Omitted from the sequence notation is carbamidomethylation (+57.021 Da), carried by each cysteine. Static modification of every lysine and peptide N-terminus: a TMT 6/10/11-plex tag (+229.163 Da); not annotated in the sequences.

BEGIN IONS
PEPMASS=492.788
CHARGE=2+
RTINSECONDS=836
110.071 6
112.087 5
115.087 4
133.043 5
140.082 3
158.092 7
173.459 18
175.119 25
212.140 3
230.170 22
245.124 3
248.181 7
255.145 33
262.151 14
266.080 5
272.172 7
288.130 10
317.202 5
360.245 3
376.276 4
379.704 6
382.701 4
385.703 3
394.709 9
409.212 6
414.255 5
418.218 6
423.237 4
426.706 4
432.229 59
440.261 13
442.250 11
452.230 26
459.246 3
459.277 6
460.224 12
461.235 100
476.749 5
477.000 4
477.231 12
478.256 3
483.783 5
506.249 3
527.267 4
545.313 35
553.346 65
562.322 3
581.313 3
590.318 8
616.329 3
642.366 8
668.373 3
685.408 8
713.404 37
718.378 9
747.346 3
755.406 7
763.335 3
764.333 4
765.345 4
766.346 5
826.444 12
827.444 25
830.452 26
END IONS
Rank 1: SDIPAPR - 99%
Elemental formula: C40[13C]4H74N11[15N]O13
Calculated monoisotopic mass: 983.5603 Da
Backbone bonds with an ion: 6 of 6
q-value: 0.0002
Organism: Homo sapiens
Measured neutral mass: 983.561 Da
Ion assignments: 175.119: y1, 272.172: y2, 440.261: y4, 553.346: y5, 668.373: y6, 317.202: b1, 432.229: b2, 545.313: b3, 642.366: b4, 713.404: b5, 158.092: y1-NH3, 255.145: y2-NH3, 423.237: y4-NH3, 685.408: a5, 483.783: precursor-H2O++, 112.087: Imm-R-NH3, 230.170: intact tag

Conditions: The sample material stems from Homo sapiens. Experimental condition: material: sperm from semen; clinical group: normal. enzyme=trypsin. Spectra were recorded on Orbitrap Fusion using HCD fragmentation.